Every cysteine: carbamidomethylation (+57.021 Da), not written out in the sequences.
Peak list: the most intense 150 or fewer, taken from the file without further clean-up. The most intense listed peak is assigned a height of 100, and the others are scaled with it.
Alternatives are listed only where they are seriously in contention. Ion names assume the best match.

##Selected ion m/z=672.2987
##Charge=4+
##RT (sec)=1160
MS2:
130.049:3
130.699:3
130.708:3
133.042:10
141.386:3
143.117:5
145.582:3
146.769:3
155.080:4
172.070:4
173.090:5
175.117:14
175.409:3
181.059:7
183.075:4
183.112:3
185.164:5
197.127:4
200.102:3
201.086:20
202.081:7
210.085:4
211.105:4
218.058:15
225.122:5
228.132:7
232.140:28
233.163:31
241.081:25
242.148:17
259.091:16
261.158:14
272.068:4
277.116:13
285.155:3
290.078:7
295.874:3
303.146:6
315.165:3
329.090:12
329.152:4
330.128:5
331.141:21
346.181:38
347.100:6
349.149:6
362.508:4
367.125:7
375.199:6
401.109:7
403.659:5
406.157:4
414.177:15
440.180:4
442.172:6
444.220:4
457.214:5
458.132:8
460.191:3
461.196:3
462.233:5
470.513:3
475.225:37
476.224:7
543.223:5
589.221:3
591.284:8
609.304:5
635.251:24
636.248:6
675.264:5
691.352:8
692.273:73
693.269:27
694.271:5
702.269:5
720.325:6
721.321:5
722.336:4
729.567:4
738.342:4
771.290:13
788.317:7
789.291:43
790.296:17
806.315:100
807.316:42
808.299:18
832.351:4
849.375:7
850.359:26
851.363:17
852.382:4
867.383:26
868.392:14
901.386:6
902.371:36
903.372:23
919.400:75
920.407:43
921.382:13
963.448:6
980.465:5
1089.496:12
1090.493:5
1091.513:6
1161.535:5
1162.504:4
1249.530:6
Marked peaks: 175.12 y(1) +R | 232.14 y(2) +G | 346.18 y(3) +N | 475.23 y(4) +E | 635.25 y(5) +C | 692.27 y(6) +G | 806.32 y(7) +N | 403.66 y(7)++ | 919.40 y(8) +L | 1089.50 y(10) +GI | 1249.53 y(11) +C | 261.16 b(2) +FL | 375.20 b(3) +N | 462.23 b(4) +S | 609.30 b(5) +F | 738.34 b(6) +E | 867.38 b(7) +E | 980.47 b(8) +L | 329.15 y(3)-NH3 | 457.21 y(4)-H2O | 789.29 y(7)-NH3 | 901.39 y(8)-H2O | 902.37 y(8)-NH3 | 444.22 b(4)-H2O | 591.28 b(5)-H2O | 720.33 b(6)-H2O | 849.38 b(7)-H2O | 850.36 b(7)-NH3 | 963.45 b(8)-NH3 | 1161.54 b(10)-H2O | 233.16 a(2) | 172.07 internal NG | 173.09 internal AE-CO | 183.08 internal AE-H2O | 200.10 internal QA | 201.09 internal AE | 202.08 internal NS | 218.06 internal CG | 228.13 internal LN | 241.08 internal EE-H2O | 242.15 internal LQ | 259.09 internal EE | 272.07 internal EC-H2O | 277.12 internal FE | 285.16 internal LNG | 290.08 internal EC | 315.17 internal LNS | 329.09 internal ECG-H2O | 330.13 internal AEE | 331.14 internal CGI | 347.10 internal ECG | 349.15 internal NSF | 406.16 internal FEE | 133.04 immonium C(cam) | 476.22 y(4) isotope | 790.30 y(7)-NH3 isotope | 807.32 y(7) isotope | 851.36 b(7)-NH3 isotope | 868.39 b(7) isotope | 903.37 y(8)-NH3 isotope | 920.41 y(8) isotope | 1090.49 y(10) isotope
Peptide call: FLNSFEELQAEECGILNGCENGR (99%)
Modified residues: only the fixed ones; Formula: C112H172N32O41S2; Calculated mass: 2685.1799 Da; Precursor mass error: -5.3 ppm; Intensity explained: 79%; Bonds covered: 17 of 22; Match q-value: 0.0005; Source protein: Latent-transforming growth factor beta-binding protein 1 (LTBP1, Q14766); Species: Homo sapiens; Observed mass: 2685.166 Da; Residues whose order the peaks leave open: F1-L2, Q9-E12, G14-I15

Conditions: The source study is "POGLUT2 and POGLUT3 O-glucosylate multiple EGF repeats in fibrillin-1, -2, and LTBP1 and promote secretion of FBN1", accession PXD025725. Organism of origin: Homo sapiens. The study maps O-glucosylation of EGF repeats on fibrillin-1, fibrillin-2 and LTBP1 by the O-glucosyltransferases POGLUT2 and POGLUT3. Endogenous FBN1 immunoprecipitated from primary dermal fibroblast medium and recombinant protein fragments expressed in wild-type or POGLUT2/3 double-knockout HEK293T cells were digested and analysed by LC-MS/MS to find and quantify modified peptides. Experimental condition: strain: HEK293T; material: recombinant protein purified from conditioned medium; genotype: wild type; protein: LTBP1. enzyme=trypsin. These are HCD spectra acquired on Q Exactive.